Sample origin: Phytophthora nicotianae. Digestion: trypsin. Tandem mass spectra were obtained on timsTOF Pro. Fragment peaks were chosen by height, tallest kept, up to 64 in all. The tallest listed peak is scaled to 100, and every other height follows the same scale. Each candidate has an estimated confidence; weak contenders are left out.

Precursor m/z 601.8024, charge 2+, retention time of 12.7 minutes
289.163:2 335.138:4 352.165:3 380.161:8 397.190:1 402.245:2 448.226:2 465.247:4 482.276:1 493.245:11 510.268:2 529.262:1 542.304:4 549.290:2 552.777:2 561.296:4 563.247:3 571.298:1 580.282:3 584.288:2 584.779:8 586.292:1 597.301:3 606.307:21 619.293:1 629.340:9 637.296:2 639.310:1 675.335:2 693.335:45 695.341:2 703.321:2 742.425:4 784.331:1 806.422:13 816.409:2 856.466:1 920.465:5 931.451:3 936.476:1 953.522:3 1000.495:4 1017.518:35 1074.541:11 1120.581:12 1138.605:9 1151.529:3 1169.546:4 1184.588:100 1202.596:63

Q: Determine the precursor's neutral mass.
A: By the relation M = (m/z − 1.00728) × 2, M is 1201.590 Da.

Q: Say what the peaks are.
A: y2 +NR (289.16) | y3 +I (402.25) | y5 +GM[Oxidation] (606.31) | y6 +S (693.34) | y7 +L (806.42) | y8 +N (920.47) | y9 +P (1017.52) | y10 +G (1074.54) | b5 (510.27) | b6 +S (597.30) | y5-CH4SO (542.30) | y6-CH4SO (629.34) | y7-CH4SO (742.43) | y8-CH4SO (856.47) | y9-CH4SO (953.52) | y9-NH3 (1000.50) | y10-NH3++ (529.26) | b4-NH3 (380.16) | b5-NH3 (493.25) | b7-NH3 (637.30) | b8-NH3 (784.33) | a5 (482.28) | p (1202.60)

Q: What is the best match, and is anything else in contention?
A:
* QGPNLSGM[Oxidation]INR [99%]

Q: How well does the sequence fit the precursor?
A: Calculation gives m/z 601.8010, hence an error of +2.4 ppm.

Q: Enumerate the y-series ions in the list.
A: y2, y3, y5, y6, y7, y8, y9 and y10.

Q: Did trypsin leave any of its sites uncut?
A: No site was missed.